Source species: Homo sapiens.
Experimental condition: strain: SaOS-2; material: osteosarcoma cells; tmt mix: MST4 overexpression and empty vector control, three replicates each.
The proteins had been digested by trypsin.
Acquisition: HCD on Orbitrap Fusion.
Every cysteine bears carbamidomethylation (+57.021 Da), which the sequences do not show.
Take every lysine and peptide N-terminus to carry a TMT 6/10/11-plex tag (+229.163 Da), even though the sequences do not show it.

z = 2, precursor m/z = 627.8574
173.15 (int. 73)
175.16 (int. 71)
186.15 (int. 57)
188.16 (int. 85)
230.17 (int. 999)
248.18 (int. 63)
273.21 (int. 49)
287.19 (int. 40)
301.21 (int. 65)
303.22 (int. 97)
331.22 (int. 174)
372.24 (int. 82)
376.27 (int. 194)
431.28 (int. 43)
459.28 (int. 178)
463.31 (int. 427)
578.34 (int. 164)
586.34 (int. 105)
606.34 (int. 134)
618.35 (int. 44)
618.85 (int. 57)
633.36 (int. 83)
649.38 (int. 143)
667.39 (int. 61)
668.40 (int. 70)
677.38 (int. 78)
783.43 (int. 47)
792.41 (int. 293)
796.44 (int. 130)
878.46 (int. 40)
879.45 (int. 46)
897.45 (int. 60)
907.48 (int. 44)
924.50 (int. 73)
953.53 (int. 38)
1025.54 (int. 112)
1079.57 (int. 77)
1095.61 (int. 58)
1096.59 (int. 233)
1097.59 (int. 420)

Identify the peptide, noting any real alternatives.
* TQFADSK - 99%

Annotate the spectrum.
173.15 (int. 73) unknown
175.16 (int. 71) unknown
186.15 (int. 57) unknown
188.16 (int. 85) unknown
230.17 (int. 999) intact tag
248.18 (int. 63) unknown
273.21 (int. 49) unknown
287.19 (int. 40) unknown
301.21 (int. 65) unknown
303.22 (int. 97) a1
331.22 (int. 174) b1
372.24 (int. 82) unknown
376.27 (int. 194) y1
431.28 (int. 43) a2
459.28 (int. 178) b2
463.31 (int. 427) y2
578.34 (int. 164) y3
586.34 (int. 105) unknown
606.34 (int. 134) b3
618.35 (int. 44) unknown
618.85 (int. 57) parent-H2O(2+)
633.36 (int. 83) unknown
649.38 (int. 143) y4
667.39 (int. 61) unknown
668.40 (int. 70) unknown
677.38 (int. 78) b4
783.43 (int. 47) unknown
792.41 (int. 293) b5
796.44 (int. 130) y5
878.46 (int. 40) unknown
879.45 (int. 46) b6
897.45 (int. 60) unknown
907.48 (int. 44) y6-NH3
924.50 (int. 73) y6
953.53 (int. 38) unknown
1025.54 (int. 112) unknown
1079.57 (int. 77) unknown
1095.61 (int. 58) unknown
1096.59 (int. 233) unknown
1097.59 (int. 420) unknown